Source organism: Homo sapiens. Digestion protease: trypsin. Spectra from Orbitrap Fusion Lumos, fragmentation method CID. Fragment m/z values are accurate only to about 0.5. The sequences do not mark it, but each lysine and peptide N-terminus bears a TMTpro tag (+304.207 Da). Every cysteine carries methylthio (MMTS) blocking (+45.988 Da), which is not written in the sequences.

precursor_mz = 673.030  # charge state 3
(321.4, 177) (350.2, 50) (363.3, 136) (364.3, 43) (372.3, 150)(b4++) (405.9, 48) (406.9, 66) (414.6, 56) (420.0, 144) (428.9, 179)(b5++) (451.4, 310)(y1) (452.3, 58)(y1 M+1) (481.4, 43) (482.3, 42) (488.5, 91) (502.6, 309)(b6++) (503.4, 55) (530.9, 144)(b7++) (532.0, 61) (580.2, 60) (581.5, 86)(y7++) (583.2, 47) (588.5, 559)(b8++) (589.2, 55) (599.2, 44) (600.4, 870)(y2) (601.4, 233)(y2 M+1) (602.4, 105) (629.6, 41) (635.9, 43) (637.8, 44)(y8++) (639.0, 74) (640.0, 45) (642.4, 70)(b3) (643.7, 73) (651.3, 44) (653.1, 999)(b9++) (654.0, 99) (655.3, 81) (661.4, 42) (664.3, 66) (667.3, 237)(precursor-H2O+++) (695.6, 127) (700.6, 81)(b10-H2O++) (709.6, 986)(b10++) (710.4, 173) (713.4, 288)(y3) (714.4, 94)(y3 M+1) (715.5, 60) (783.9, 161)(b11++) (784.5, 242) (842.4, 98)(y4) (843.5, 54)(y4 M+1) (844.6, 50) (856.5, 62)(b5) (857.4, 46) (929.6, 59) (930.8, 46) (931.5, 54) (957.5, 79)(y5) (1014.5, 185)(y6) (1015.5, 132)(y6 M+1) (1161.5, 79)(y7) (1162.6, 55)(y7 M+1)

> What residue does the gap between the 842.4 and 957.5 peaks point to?
The gap equals 115.1 and corresponds to aspartate (D), which has a residue mass of 115.0.

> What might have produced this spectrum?
SLHTLFGDELCK (prob. 0.99)

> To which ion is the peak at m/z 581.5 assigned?
Ion: y7++. m/z: 581.5. Corresponds to the last 7 residues (FGDELCK), charge 2+.

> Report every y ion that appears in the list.
y1, y2, y3, y4, y5, y6, y7 and y8.

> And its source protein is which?
Albumin (ALB, P02769, Bos taurus), residues 89 to 100.